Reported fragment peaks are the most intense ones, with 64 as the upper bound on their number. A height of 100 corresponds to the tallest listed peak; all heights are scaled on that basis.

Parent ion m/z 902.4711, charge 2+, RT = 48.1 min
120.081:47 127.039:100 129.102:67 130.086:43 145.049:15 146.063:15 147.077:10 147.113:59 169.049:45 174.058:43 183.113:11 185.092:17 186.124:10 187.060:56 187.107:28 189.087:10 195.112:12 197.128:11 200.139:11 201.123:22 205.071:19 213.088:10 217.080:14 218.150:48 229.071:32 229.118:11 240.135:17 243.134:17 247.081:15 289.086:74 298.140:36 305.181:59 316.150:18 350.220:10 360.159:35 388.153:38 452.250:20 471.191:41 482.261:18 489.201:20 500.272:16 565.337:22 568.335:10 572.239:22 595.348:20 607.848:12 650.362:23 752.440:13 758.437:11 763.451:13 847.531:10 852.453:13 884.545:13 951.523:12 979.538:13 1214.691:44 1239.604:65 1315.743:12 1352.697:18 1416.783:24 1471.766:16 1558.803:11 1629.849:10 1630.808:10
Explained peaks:
- 120.081: imm F
- 129.102: y1-H2O
- 130.086: y1-NH3
- 146.063: a1
- 147.113: y1
- 174.058: b1
- 200.139: y2-H2O
- 201.123: y2-NH3
- 218.150: y2
- 229.118: internal DL
- 289.086: b2
- 298.140: internal DVT-H2O
- 305.181: y3
- 316.150: internal DVT
- 360.159: a3
- 388.153: b3
- 452.250: y4
- 471.191: b4-H2O
- 489.201: b4
- 565.337: y5
- 572.239: b5-H2O
- 607.848: y11++
- 650.362: internal PIRPAD
- 758.437: y14++
- 1214.691: y11
- 1239.604: b11
- 1315.743: y12
- 1352.697: b12
- 1416.783: y13
Top candidate: (ac)-MDVTTPIRPADLFSAK
Certainty: firm, 99%
Close rivals: none found
Precursor error: +2.2 ppm
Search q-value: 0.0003
Observed mass: 1802.928 Da
Residues the ladder does not order: P6-D11

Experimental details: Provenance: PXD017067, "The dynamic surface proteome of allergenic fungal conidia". Conditions of this sample: organism: Alternaria alternata; material: resting conidia. The sample was digested using trypsin. Instrument for these spectra: Q Exactive.